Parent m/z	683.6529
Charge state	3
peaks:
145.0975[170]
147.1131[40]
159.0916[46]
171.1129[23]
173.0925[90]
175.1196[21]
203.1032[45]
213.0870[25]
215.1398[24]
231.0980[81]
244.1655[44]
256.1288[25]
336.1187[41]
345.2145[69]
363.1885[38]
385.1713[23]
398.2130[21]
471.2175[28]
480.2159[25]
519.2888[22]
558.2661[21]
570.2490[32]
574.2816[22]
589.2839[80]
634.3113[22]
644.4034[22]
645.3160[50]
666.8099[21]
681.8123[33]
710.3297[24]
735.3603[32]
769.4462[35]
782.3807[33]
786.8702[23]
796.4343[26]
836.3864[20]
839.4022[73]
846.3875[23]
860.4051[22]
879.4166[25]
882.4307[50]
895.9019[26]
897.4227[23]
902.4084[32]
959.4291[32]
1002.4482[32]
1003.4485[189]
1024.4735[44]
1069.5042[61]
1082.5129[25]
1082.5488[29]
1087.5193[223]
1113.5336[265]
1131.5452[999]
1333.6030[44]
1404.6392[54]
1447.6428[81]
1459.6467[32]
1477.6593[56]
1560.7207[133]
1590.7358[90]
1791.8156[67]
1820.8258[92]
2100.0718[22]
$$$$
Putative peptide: MDVH[+57.0215]AVWAGWGHASENPK (unlikely) or [+57.0215]-MDVHAVWAGWGHASENPK (unlikely) or MD[+57.0215]VHAVWAGWGHASENPK (unlikely) or M[+57.0215]DVHAVWAGWGHASENPK (unlikely)
Observed mass: 2047.937 Da
Identified fragments, taking the likeliest candidate:
147.1131,y1
159.0916,imm(W)
244.1655,y2
574.2816,y5
645.3160,y6
710.3297,b6
782.3807,y7
839.4022,y8
846.3875,b15^2
1024.4735,b9
1082.5129,y10
1404.6392,b12

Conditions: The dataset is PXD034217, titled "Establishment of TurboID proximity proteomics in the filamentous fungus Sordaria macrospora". The specimen is from Sordaria macrospora. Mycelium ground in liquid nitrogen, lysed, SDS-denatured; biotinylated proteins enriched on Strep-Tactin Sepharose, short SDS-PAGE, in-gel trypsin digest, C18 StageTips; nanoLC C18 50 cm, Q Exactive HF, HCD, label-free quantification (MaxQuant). Digestion of the proteins employed trypsin. Mass spectrometer used: Q Exactive HF. Note that fragments of known charge are reported as if singly charged.